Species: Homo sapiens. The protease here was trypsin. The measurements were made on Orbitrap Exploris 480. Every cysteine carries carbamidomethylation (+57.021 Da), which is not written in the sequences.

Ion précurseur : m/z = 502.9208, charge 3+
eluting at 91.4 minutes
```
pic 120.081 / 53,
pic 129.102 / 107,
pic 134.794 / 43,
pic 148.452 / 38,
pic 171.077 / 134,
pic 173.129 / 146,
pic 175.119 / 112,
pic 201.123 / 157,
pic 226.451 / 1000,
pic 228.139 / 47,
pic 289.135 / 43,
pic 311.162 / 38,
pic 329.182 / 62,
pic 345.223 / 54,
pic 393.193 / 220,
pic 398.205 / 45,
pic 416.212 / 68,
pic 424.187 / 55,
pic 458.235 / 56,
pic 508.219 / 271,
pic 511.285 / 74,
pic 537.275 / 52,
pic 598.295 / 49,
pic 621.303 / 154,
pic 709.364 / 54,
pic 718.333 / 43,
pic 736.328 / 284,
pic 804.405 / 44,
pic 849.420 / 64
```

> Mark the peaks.
175.119: y1, 393.193: y3, 508.219: y4, 621.303: y5, 736.328: y6, 849.420: y7, 201.123: b2, 329.182: b3, 416.212: b4, 289.135: y2-NH3, 537.275: y9-H2O^2+, 398.205: b4-H2O, 511.285: b5-H2O, 173.129: a2

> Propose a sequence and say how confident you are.
#1 TVQSLEIDLDSMR (firm)